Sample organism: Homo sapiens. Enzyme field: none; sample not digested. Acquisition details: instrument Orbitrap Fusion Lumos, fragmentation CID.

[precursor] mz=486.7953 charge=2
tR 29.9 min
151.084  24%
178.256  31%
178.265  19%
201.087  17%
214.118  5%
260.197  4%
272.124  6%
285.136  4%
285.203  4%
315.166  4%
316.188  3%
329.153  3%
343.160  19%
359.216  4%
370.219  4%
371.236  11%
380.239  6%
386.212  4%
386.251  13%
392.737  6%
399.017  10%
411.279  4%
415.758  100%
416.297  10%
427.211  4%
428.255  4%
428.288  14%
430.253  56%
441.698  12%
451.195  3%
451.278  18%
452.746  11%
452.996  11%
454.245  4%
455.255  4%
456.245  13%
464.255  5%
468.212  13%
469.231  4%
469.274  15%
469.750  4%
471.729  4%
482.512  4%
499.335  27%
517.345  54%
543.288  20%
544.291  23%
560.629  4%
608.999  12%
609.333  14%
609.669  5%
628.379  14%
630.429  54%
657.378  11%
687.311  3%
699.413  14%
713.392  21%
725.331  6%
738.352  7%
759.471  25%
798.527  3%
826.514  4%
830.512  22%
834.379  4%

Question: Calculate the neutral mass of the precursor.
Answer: That works out to 971.576 Da: (m/z − 1.00728) × 2.

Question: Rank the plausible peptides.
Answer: AAAEITRKL, very high

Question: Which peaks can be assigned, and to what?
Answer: internal-AE = 201.09; b3 = 214.12; y2 = 260.20; internal-AAE = 272.12; internal-RK = 285.20; a4 = 315.17; b4 = 343.16; y6-H2O++ = 371.24; y6++ = 380.24; internal-TRK = 386.25; y7++ = 415.76; y3 = 416.30; y8++ = 451.28; b5 = 456.25; y4-H2O = 499.34; y4 = 517.35; y5 = 630.43; b7 = 713.39; y6 = 759.47; y7 = 830.51

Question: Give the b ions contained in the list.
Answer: b3, b4, b5 and b7.